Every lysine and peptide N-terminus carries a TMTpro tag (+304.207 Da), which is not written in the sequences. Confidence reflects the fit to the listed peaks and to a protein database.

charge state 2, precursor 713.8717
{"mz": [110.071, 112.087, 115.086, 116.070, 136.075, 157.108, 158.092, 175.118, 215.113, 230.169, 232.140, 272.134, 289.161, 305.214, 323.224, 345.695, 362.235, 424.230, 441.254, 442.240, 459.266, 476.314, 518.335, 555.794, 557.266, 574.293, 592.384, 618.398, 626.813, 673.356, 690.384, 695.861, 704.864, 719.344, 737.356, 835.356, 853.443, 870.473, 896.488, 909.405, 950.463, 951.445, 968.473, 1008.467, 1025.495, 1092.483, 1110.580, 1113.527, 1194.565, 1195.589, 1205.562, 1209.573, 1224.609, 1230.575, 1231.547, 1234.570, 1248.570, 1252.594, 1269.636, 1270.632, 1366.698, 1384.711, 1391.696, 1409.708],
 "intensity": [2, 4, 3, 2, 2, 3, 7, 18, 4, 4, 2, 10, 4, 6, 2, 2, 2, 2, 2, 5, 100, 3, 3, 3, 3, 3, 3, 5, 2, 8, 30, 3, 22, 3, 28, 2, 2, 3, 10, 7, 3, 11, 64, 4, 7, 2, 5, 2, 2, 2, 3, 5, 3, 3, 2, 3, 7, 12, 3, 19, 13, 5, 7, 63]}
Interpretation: GRGDYDGIGGR
Conf.: 99%
Monoisotopic mass: 1425.7285 Da | Mass error: +0.2 ppm | Cleavages seen: 9 of 10 | From protein: ATP-dependent RNA helicase DDX3X (Ddx3x, Q62167) | Organism: Mus musculus | Observed mass: 1425.729 Da | Order taken from the database: G3-D4
Peaks accounted for: imm R-17 (112.087); imm Y (136.075); y1-18 (157.108); y1-17 (158.092); y1 (175.118); y2-17 (215.113); y2 (232.140); y3-17 (272.134); y3 (289.161); whole tag (305.214); b1 (362.235); y5-17 (442.240); y5 (459.266); b2 (518.335); y6-17 (557.266); y6 (574.293); b10^2+ (626.813); b4-17 (673.356); b4 (690.384); parent-18^2+ (704.864); y7-18 (719.344); y7 (737.356); y8-17 (835.356); b5 (853.443); y9 (909.405); b6-18 (950.463); b6-17 (951.445); b6 (968.473); b7-17 (1008.467); b7 (1025.495); b9 (1195.589)

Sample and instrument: The sample was taken from Mus musculus. The sample: strain: C57BL/6J; genotype: wild type; mixed in run: ages 6, 15, 24 and 30 months. Protein digestion was performed with trypsin. Spectra from Orbitrap Fusion Lumos.